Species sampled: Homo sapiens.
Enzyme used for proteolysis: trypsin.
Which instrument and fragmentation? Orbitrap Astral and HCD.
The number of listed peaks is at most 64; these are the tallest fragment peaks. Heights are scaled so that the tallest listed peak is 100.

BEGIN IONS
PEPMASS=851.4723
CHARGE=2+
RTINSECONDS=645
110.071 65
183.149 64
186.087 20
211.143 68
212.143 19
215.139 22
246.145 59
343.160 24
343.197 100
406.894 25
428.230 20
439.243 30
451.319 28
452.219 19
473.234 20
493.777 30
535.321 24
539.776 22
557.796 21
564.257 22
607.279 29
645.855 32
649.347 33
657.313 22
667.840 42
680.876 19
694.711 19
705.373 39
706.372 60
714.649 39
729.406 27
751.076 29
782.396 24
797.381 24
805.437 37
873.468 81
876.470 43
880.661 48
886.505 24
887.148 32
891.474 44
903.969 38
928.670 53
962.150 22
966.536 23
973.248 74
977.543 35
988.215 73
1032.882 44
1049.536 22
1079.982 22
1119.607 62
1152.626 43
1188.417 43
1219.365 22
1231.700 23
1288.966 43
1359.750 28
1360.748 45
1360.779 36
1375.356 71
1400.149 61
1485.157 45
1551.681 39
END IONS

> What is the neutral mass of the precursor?
1700.930 Da. Working: subtract the proton mass 1.00728 from the m/z, then multiply by 2.

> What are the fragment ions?
246.145 = y2 +LN, 343.197 = y3 +P, 649.347 = b3 +[TMTpro]-TQD, 706.372 = b4 +G, 805.437 = b5 +V, 876.470 = b6 +A, 1231.700 = b9 +LEI, 1359.750 = b10 +Q, 1360.748 = b10 13C

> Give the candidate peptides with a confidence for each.
[TMTpro]-TQDGVALEIQPLN
Match probability: 0.99

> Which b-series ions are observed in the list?
b3, b4, b5, b6, b9 and b10.

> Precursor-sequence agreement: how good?
Theoretical m/z 851.4708; mass error +1.8 ppm.

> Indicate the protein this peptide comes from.
Plasma membrane calcium-transporting ATPase 4 (ATP2B4, P23634), residues 315 to 327.